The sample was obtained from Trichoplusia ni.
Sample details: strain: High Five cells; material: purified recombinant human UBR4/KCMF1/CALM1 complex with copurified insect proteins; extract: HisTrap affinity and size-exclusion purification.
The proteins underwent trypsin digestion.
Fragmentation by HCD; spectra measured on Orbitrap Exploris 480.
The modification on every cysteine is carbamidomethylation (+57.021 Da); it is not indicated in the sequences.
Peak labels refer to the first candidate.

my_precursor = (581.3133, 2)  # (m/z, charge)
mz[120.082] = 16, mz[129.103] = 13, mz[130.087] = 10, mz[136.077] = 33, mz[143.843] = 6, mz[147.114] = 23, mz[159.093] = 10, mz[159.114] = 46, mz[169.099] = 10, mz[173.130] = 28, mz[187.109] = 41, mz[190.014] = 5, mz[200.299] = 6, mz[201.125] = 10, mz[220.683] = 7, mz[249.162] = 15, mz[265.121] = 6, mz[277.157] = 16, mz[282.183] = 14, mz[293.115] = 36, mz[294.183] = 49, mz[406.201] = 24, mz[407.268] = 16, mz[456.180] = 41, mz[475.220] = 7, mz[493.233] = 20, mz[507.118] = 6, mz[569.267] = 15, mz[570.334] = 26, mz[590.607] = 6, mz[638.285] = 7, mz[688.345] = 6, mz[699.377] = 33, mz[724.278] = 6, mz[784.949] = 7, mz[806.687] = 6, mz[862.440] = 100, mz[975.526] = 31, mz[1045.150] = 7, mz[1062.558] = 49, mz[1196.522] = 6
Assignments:
* 147.114 = y1
* 294.183 = y2
* 407.268 = y3
* 570.334 = y4
* 699.377 = y5
* 862.440 = y6
* 975.526 = y7
* 1062.558 = y8
* 187.109 = b2
* 129.103 = y1-18
* 130.087 = y1-17
* 277.157 = y2-17
* 169.099 = b2-18
* 282.183 = b3-18
* 159.114 = a2
* 173.130 = SI-28 internal
* 201.125 = SI internal
* 265.121 = YE-28 internal
* 293.115 = YE internal
* 406.201 = IYE internal
* 456.180 = YEY internal
* 493.233 = SIYE internal
* 569.267 = IYEY internal
* 120.082 = F immonium
* 136.077 = Y immonium
Possible identities:
1. VSIYEYLFK - near certain
Molecular formula: C58H84N10O15
Matched intensity: 86%
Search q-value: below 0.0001
Taxon: Trichoplusia ni
Precursor neutral mass: 1160.612 Da
Order not shown by the fragments: none